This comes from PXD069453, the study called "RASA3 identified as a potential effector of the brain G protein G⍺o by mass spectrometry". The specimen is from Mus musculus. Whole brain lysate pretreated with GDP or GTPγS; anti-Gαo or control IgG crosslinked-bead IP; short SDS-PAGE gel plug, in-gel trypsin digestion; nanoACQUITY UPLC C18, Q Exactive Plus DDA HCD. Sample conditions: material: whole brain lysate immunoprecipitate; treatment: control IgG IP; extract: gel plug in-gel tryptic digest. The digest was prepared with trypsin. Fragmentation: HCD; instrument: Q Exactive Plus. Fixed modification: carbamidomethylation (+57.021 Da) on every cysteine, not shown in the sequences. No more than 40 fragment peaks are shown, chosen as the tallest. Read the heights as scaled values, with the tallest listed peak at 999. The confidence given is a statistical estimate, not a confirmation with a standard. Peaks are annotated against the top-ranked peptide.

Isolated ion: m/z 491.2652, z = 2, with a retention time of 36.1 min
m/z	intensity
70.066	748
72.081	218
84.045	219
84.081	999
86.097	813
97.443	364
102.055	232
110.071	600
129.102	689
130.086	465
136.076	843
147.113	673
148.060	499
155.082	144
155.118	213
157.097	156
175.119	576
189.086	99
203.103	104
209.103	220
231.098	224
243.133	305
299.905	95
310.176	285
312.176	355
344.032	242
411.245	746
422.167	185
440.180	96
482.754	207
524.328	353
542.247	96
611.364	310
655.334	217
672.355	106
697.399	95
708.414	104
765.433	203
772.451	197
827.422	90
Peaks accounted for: Imm-K-NH3 at 84.081; Imm-Y at 136.076; Imm-L/I at 86.097; y1-H2O at 129.102; y1 at 147.113; y1-NH3 at 130.086; y2 at 310.176; Imm-E at 102.055; Imm-E-H2O at 84.045; b6-NH3 at 655.334; b1 at 155.118; parent-NH3(2+) at 482.754; b6 at 672.355; b5-NH3 at 542.247
Ranking:
1. (+26.02)-KETSSLYK: uncertain
Measured neutral mass: 980.516 Da